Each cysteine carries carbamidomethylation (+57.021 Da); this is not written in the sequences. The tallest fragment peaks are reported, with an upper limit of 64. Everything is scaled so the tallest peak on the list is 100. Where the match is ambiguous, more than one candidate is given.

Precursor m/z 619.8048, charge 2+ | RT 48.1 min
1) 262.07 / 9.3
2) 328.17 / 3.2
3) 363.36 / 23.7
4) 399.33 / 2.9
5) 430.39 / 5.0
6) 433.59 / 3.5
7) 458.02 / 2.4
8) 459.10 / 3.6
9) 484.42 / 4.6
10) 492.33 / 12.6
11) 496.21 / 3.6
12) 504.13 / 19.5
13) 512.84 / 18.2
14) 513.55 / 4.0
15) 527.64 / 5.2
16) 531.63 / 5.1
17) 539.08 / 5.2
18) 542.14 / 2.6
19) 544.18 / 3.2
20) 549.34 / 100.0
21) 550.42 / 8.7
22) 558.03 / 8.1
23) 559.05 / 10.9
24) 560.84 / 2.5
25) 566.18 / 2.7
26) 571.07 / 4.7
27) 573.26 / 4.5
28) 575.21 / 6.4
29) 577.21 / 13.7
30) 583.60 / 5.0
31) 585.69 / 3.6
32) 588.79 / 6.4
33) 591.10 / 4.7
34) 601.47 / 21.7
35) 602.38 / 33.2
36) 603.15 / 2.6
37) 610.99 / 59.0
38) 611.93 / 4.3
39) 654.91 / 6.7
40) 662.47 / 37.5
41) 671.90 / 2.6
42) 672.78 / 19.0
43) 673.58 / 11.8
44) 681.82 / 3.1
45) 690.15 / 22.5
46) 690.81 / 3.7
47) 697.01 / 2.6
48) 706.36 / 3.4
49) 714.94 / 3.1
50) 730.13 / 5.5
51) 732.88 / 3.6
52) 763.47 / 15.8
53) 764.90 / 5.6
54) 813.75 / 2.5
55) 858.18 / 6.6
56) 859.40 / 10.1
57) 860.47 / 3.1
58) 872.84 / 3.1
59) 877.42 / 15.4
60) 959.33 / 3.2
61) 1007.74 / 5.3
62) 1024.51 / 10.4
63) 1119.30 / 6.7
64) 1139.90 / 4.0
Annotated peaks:
ion	m/z
y2	262.07
y3	363.36
y4	492.33
y5	549.34
y6	662.47
y7	763.47
y8	877.42
y9	1024.51
y9²⁺	512.84
b5	577.21
b6	690.15
b4-NH3	459.10
b8-NH3 or y8-H2O	859.40
p-H2O²⁺	610.99
y5 M+1	550.42
Putative peptide: VDFNTIGETSR (0.99)
Mods: none; Calculated monoisotopic mass: 1237.5939 Da; Precursor error: +0.9 ppm; Intensity explained: 55%; Bond coverage: 8 of 10; From protein: Major ampullate spidroin 3B variant 1 (MaSp3B1, A0A8X6QY90); Protein positions: 1149-1159; Specificity: one end was not made by the enzyme; Order not fixed by the main ion series: V1-D2, S10-R11

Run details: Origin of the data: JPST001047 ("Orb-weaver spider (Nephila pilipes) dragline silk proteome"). The material is from Nephila pilipes. The sample: material: dragline silk. Cleavage enzyme: trypsin. Instrument used: LTQ Orbitrap. Fragment tolerance: 0.5 m/z.